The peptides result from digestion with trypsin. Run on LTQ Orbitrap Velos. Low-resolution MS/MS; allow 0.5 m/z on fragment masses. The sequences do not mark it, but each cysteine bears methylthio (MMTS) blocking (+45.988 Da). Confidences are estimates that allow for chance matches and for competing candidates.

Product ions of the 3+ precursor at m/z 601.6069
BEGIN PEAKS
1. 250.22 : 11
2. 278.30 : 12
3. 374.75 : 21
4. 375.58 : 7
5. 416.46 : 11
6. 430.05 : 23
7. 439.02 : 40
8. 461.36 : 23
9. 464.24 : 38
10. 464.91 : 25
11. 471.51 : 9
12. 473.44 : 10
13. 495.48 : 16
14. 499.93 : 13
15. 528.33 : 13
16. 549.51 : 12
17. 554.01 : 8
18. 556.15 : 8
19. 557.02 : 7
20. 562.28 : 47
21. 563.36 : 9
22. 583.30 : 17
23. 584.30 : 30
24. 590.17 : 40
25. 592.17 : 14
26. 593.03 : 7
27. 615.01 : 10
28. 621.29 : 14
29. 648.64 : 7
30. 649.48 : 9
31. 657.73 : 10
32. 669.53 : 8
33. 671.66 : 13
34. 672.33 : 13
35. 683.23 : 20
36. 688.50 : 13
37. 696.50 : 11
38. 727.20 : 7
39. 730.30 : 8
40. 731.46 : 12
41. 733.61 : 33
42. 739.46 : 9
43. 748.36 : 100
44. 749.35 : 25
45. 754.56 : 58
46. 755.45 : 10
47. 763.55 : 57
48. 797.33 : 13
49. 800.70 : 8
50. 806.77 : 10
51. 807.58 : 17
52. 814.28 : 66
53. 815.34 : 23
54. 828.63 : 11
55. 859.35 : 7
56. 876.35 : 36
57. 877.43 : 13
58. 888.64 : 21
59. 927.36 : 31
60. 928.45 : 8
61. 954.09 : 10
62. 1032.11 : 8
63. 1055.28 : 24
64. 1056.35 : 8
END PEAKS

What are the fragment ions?
y4 (461.36); y5 (562.28); y6 (748.36); y6++ (374.75); y7 (876.35); y7++ (439.02); y8++ (495.48); y12++ (763.55); b5 (683.23); b6 (814.28); b7 (927.36); b7++ (464.24); b8++ (528.33); b9++ (621.29); y6-H2O (730.30); y7-NH3 (859.35); b11-H2O++ (727.20); y5 M+1 (563.36); y6 M+1 (749.35); b6 M+1 (815.34); y7 M+1 (877.43); b7 M+1 (928.45)

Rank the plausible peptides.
{"NYFEEMIQWTEQGK": 0.99}